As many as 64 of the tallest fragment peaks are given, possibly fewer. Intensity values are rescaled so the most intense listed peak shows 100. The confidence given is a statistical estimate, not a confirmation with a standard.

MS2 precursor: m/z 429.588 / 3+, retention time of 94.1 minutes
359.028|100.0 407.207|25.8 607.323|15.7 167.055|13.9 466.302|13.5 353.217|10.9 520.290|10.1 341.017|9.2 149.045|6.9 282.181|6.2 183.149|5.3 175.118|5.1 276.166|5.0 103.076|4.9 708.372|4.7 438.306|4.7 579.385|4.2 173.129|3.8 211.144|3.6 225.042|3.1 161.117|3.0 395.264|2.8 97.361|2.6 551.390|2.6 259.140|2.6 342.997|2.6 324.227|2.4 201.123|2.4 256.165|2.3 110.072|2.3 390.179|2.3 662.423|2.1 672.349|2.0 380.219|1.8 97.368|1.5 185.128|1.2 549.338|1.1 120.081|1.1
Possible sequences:
* LPLAAITSIMTR, probability 0.99
Modified residues: none; Theoretical neutral mass: 1285.7428 Da; Matched intensity: 45%; Bond coverage: 10 of 11; Protein match: Succinate dehydrogenase cytochrome b556 subunit (sdhC, Q59659); Position in protein: 20-31; Species: Paracoccus denitrificans; Precursor neutral mass: 1285.742 Da
Peak annotations: y3 (407.207); y5 (607.323); b5 (466.302); internal PLAA (353.217); y4 (520.290); internal PLA (282.181); a2 (183.149); y1 (175.118); y2 (276.166); y6 (708.372); a5 (438.306); b6 (579.385); b2 (211.144); b4 (395.264); a6 (551.390); y2-NH3 (259.140); b3 (324.227); internal LAA (256.165); y3-NH3 (390.179); b7-H2O (662.423)

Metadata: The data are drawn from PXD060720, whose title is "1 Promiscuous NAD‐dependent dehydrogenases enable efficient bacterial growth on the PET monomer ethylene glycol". Derived from Paracoccus denitrificans SD1. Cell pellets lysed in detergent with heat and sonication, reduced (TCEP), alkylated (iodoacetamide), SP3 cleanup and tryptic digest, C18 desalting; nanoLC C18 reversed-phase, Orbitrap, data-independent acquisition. Experimental condition: material: cells. The sample was digested using trypsin. The measurements used Orbitrap Exploris 480 as the mass spectrometer and HCD for fragmentation.